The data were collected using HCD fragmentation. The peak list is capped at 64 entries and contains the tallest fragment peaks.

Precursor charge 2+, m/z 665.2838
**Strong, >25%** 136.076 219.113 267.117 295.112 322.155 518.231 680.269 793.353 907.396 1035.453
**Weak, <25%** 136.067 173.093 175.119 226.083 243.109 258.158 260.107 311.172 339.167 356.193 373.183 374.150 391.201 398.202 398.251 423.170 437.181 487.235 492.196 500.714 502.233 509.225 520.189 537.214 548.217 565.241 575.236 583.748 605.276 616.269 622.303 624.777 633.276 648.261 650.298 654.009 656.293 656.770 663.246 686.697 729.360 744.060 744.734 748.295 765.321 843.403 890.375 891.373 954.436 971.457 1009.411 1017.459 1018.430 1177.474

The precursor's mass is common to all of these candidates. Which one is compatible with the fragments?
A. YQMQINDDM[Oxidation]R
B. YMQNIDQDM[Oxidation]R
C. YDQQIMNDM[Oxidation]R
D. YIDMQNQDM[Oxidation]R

Candidate B. Matches (b and y ions) = 6 for A, 15 for B, 4 for C and 6 for D.

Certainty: 0.99
What each peak is: 136.076: imm Y, 175.119: y1, 243.109: int QN, 258.158: y2-CH4SO, 260.107: int MQ, 267.117: a2, 295.112: b2, 322.155: y2, 356.193: int QNI, 373.183: y3-CH4SO, 374.150: int MQN, 423.170: b3, 437.181: y3, 487.235: int MQNI, 509.225: y8-H2O++, 518.231: y8++, 520.189: b4-NH3, 537.214: b4, 548.217: y4-NH3, 565.241: y4, 575.236: y9-NH3++, 583.748: y9++, 616.269: y5-CH4SO, 622.303: a5, 633.276: b5-NH3, 650.298: b5, 656.770: p-NH3++, 663.246: y5-NH3, 680.269: y5, 748.295: b6-NH3, 765.321: b6, 793.353: y6, 843.403: y7-CH4SO, 890.375: y7-NH3, 891.373: y7-NH3 13C, 907.396: y7, 971.457: y8-CH4SO, 1018.430: y8-NH3, 1035.453: y8